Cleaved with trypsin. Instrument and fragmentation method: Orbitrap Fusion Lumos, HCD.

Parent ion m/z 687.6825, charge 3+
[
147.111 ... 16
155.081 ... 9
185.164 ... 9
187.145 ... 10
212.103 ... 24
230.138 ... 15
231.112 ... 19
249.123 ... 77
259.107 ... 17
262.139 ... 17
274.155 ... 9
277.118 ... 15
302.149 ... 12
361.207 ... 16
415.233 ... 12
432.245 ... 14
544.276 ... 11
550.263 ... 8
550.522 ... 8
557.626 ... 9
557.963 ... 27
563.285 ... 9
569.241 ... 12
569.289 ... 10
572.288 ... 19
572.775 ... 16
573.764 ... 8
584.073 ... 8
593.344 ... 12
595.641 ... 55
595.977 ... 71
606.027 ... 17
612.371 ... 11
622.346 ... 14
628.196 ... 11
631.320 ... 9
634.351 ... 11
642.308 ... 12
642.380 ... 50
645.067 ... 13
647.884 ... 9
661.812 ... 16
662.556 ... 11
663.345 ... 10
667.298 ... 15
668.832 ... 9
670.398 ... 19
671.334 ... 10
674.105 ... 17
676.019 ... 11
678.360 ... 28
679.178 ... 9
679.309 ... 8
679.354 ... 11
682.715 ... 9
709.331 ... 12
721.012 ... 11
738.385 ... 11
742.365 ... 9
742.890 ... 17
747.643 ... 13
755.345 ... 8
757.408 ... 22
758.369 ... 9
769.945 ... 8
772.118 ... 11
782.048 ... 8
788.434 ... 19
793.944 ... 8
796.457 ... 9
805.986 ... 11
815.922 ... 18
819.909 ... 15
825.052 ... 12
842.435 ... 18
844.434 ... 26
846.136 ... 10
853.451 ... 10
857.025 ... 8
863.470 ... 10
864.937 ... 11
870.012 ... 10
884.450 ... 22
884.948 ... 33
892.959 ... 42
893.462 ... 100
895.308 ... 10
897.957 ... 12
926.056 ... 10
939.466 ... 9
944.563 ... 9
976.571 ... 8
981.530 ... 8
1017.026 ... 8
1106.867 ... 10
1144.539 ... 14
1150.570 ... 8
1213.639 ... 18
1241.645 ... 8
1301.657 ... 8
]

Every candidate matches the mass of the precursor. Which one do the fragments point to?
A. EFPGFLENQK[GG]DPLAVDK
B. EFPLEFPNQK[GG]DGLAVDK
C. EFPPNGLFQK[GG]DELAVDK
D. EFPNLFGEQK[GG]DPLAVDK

Option A. Looking at matched b and y ions, we get 11 for A, 7 for B, 7 for C and 9 for D.

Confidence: secure
Ions assigned: 249.123: a2; 595.977: y15^3 M+1; 595.641: y15^3; 642.380: y6; 892.959: y15^2; 884.948: y15-NH3^2 M+1; 844.434: y14^2; 757.408: y7; 884.450: y15-NH3^2; 815.922: y13^2; 259.107: b2-H2O; 262.139: y2; 147.111: y1; 361.207: y3; 277.118: b2; 432.245: y4; 302.149: internal FPG; 415.233: internal PGFL; 544.276: internal PGFLE; 1241.645: y10; 981.530: y8-H2O